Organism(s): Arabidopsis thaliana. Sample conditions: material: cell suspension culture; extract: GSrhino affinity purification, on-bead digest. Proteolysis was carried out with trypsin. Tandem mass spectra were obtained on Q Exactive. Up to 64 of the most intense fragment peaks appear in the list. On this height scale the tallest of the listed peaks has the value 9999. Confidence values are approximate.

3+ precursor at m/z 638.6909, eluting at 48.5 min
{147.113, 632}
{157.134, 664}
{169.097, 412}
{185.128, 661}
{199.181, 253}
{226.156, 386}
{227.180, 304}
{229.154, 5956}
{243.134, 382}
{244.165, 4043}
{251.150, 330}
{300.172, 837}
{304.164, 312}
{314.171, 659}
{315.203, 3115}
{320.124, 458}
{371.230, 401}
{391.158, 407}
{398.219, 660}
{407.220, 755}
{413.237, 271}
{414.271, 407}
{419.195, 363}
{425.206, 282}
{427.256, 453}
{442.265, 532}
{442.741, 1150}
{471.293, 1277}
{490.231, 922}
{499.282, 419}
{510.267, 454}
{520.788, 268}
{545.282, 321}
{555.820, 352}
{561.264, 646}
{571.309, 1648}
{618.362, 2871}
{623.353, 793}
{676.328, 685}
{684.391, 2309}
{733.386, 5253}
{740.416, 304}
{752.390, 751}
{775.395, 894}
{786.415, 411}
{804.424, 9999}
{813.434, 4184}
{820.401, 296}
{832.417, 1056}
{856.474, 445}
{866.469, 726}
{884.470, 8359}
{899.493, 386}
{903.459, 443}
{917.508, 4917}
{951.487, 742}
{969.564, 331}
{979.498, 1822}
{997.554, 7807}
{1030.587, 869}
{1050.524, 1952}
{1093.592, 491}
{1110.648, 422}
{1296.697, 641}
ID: KELAELEALLADFGVAPK
Probability correct: 99%
Could also be: none close
Modifications: none
Monoisotopic mass: 1913.0510 Da
Mass error: -0.1 ppm
Share of listed intensity explained: 77%
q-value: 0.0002
Neutral mass: 1913.051 Da
Ions assigned: {"y1": 147.113, "y2": 244.165, "y3": 315.203, "y4": 414.271, "y5": 471.293, "y6": 618.362, "y7": 733.386, "y8": 804.424, "y9": 917.508, "y10": 1030.587, "b3": 371.230, "b4": 442.265, "b5": 571.309, "b6": 684.391, "b7": 813.434, "b7^2": 407.220, "b8": 884.470, "b8^2": 442.741, "b9": 997.554, "b9^2": 499.282, "b10": 1110.648, "b10^2": 555.820, "b12": 1296.697, "y2-18": 226.156, "y8-18": 786.415, "y9-18": 899.493, "b7-18^2": 398.219, "b8-18": 866.469, "a8": 856.474, "a9": 969.564, "int(LA-28)": 157.134, "int(AP)": 169.097, "int(LA)": 185.128, "int(EL)": 243.134, "int(FGV)": 304.164, "int(ELA)": 314.171, "int(DFG)": 320.124, "int(ADFG)": 391.158, "int(LLAD)": 413.237, "int(DFGV)": 419.195, "int(LAEL)": 427.256}